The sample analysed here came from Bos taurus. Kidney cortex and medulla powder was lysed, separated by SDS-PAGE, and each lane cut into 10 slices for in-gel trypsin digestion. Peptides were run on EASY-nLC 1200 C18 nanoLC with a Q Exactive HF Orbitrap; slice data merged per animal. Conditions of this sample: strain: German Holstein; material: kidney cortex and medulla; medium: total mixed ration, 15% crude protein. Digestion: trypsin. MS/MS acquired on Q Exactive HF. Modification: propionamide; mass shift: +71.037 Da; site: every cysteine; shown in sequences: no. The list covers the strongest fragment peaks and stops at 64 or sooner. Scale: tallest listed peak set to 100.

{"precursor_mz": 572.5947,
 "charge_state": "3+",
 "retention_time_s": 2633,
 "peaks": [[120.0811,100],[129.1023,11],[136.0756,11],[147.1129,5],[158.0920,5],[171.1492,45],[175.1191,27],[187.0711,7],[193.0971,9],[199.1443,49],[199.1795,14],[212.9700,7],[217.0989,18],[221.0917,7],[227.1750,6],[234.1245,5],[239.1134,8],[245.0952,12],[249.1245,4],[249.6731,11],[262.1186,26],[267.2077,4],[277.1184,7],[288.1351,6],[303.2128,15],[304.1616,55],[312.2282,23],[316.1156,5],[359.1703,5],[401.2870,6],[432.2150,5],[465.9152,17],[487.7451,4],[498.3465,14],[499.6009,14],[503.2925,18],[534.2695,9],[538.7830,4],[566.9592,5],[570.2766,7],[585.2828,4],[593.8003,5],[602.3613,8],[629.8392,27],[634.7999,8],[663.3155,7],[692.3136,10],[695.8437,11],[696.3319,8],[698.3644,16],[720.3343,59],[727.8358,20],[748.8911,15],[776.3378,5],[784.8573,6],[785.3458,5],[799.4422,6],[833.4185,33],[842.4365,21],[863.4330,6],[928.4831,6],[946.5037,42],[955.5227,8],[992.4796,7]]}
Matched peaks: 175.1191 (y(1) +R), 303.2128 (y(2) +K), 503.2925 (y(4) +AE), 602.3613 (y(5) +V), 863.4330 (y(7) +NM(+15.99)), 992.4796 (y(8) +E), 570.2766 (y(9)++ +F), 634.7999 (y(10)++ +E), 692.3136 (y(11)++ +D), 727.8358 (y(12)++ +A), 784.8573 (y(13)++ +N), 262.1186 (b(2) +FN), 158.0920 (y(1)-NH3), 799.4422 (y(7)-CH4SO), 928.4831 (y(8)-CH4SO), 487.7451 (y(8)-H2O++), 776.3378 (y(13)-NH3++), 245.0952 (b(2)-NH3), 234.1245 (a(2)), 316.1156 (int. ADE), 120.0811 (immonium F)
Hits: {"FNADEFENM(+15.99)VAEKR": "99%"}
Modified residues: oxidation on M9
Chemical formula: C73H110N20O26S
Monoisotopic mass: 1714.7621 Da
Precursor mass error: +0.1 ppm
Intensity explained: 32%
Bonds covered: 11 of 13
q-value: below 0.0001
From protein: Large ribosomal subunit protein uL16 (RPL10, Q9XSI3)
Protein positions: 176-189
Protein's organism: Bos taurus
Measured neutral mass: 1714.762 Da
Order not fixed by the main ion series: N8-M9, A11-E12
Likely also present: VVLLGEGCVGK/2 at m/z 572.82, with 147.1129 (y(1)), 199.1443 (b(2)), 312.2282 (b(3)), 534.2695 (y(5)), 663.3155 (y(6)), 720.3343 (y(7)), 833.4185 (y(8)), 946.5037 (y(9))